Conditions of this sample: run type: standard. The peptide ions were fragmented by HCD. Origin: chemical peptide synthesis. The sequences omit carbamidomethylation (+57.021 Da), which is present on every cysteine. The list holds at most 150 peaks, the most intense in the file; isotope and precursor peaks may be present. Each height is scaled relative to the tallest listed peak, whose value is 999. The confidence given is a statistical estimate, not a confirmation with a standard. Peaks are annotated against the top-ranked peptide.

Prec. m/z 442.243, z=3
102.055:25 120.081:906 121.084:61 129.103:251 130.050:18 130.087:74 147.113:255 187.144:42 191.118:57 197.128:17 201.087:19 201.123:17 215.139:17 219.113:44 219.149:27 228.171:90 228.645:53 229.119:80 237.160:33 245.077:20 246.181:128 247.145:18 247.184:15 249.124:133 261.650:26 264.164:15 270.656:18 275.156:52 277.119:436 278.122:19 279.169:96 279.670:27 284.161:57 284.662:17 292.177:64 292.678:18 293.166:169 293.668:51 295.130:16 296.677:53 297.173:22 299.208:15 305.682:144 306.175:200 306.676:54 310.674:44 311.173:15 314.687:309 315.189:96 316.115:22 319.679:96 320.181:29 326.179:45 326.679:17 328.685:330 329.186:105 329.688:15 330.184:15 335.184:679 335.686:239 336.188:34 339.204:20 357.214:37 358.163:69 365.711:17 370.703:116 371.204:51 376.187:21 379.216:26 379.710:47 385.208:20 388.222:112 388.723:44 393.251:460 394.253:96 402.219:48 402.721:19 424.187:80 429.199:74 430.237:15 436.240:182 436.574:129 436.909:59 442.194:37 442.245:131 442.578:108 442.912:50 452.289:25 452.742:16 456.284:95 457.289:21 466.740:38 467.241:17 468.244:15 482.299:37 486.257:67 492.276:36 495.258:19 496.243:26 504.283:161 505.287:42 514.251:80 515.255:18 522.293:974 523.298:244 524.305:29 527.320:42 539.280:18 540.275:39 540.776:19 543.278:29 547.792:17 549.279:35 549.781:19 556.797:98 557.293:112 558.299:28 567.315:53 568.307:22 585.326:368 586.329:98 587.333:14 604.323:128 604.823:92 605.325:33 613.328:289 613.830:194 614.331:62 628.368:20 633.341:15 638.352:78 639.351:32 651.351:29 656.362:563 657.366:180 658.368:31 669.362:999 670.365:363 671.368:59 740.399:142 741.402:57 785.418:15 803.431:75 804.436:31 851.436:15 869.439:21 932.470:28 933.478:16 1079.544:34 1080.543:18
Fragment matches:
* 147.113 = y1 +K
* 246.181 = y2 +V
* 393.251 = y3 +F
* 197.128 = y3++
* 522.293 = y4 +E
* 261.650 = y4++
* 669.362 = y5 +F
* 335.184 = y5++
* 740.399 = y6 +A
* 370.703 = y6++
* 869.439 = y7 +E
* 549.279 = y9++ +LD
* 613.328 = y10++ +K
* 228.171 = b2 +VK
* 456.284 = b4 +LD
* 228.645 = b4++
* 585.326 = b5 +E
* 293.166 = b5++
* 656.362 = b6 +A
* 328.685 = b6++
* 803.431 = b7 +F
* 402.219 = b7++
* 932.470 = b8 +E
* 466.740 = b8++
* 1079.544 = b9 +F
* 540.275 = b9++
* 129.103 = y1-H2O
* 130.087 = y1-NH3
* 504.283 = y4-H2O
* 651.351 = y5-H2O
* 326.179 = y5-H2O++
* 851.436 = y7-H2O
* 604.323 = y10-H2O++
* 567.315 = b5-H2O
* 284.161 = b5-H2O++
* 638.352 = b6-H2O
* 319.679 = b6-H2O++
* 785.418 = b7-H2O
* 628.368 = a6
* 436.240 = precursor-H2O+++
* 442.245 = precursor+++
* 191.118 = AF-CO internal
* 201.087 = EA internal
* 201.123 = LD-CO internal
* 219.113 = AF internal
* 219.149 = FV-CO internal
* 229.119 = LD internal
* 245.077 = DE internal
* 247.145 = FV internal
* 249.124 = FE-CO internal
* 277.119 = FE internal
* 316.115 = DEA internal
* 357.214 = KLD internal
* 358.163 = LDE internal
* 376.187 = EFV internal
* 424.187 = FEF internal
* 429.199 = LDEA internal
* 486.257 = KLDE internal
* 102.055 = imm E
* 120.081 = imm F
* 121.084 = imm F 13C
* 247.184 = y2 13C
* 278.122 = FE internal 13C
* 284.662 = b5-H2O++ 13C
* 293.668 = b5++ 13C
* 320.181 = b6-H2O++ 13C
* 326.679 = y5-H2O++ 13C
* 329.186 = b6++ 13C
* 329.688 = b6++ 13C2
* 335.686 = y5++ 13C
* 336.188 = y5++ 13C2
* 371.204 = y6++ 13C
* 394.253 = y3 13C
* 402.721 = b7++ 13C
* 436.574 = precursor-H2O+++ 13C
* 436.909 = precursor-H2O+++ 13C2
* 442.578 = precursor+++ 13C
* 442.912 = precursor+++ 13C2
* 457.289 = b4 13C
* 467.241 = b8++ 13C
* 505.287 = y4-H2O 13C
* 523.298 = y4 13C
* 524.305 = y4 13C2
* 540.776 = b9++ 13C
* 549.781 = y9++ 13C
* 586.329 = b5 13C
* 587.333 = b5 13C2
* 604.823 = y10-H2O++ 13C
* 605.325 = y10-H2O++ 13C2
* 613.830 = y10++ 13C
* 614.331 = y10++ 13C2
* 639.351 = b6-H2O 13C
* 657.366 = b6 13C
* 658.368 = b6 13C2
* 670.365 = y5 13C
* 671.368 = y5 13C2
* 741.402 = y6 13C
* 804.436 = b7 13C
* 933.478 = b8 13C
* 1080.543 = b9 13C
First choice: VKLDEAFEFVK, high, 99%
PTMs: none
Calculated monoisotopic mass: 1323.7075 Da
Intensity explained: 84%
Bond coverage: 9 of 10
Measured neutral mass: 1323.707 Da